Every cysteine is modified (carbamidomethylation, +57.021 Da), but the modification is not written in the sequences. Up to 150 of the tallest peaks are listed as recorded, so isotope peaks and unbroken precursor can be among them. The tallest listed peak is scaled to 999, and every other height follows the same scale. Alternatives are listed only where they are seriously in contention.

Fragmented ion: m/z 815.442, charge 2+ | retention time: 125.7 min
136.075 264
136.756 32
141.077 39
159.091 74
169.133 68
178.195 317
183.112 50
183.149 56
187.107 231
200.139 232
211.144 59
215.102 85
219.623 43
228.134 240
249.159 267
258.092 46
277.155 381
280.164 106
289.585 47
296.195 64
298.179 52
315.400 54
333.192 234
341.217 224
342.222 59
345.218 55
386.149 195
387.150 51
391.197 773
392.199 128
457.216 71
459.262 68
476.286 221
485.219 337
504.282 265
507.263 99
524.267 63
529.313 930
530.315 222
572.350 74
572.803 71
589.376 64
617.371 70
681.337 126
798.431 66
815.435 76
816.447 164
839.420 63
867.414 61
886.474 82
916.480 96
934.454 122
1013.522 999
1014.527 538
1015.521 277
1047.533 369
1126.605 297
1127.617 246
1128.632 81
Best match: YLNILPCQVPVWK - 99%
Modified residues: only the fixed ones
Molecular formula: C78H120N18O18S
Theoretical neutral mass: 1628.8749 Da
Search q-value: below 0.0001
Observed mass: 1628.869 Da
Annotated peaks:
m/z 136.075: imm(Y)
m/z 159.091: imm(W)
m/z 183.149: int LP-CO
m/z 200.139: int LN-CO
m/z 211.144: int LP
m/z 228.134: int LN
m/z 249.159: a2
m/z 258.092: int PC
m/z 277.155: b2
m/z 296.195: int VPV
m/z 333.192: y2
m/z 341.217: int LNI
m/z 342.222: int LNI M+1
m/z 386.149: int PCQ
m/z 387.150: int PCQ M+1
m/z 391.197: b3
m/z 392.199: b3 M+1
m/z 476.286: a4
m/z 485.219: int PCQV
m/z 504.282: b4
m/z 507.263: y8++
m/z 529.313: y4
m/z 530.315: y4 M+1
m/z 617.371: b5
m/z 681.337: int PCQVPV
m/z 1013.522: y8
m/z 1014.527: y8 M+1
m/z 1126.605: y9
m/z 1127.617: y9 M+1

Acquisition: The sample under study is from Homo sapiens. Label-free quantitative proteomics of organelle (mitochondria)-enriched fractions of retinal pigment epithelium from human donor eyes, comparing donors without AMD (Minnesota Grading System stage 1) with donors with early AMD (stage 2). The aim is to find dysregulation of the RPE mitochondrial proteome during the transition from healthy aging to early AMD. Sample conditions: material: retinal pigment epithelium, organelle-enriched fraction; clinical group: no AMD (Minnesota Grading System stage 1). The digesting enzyme was trypsin. Which instrument? Orbitrap Fusion Lumos.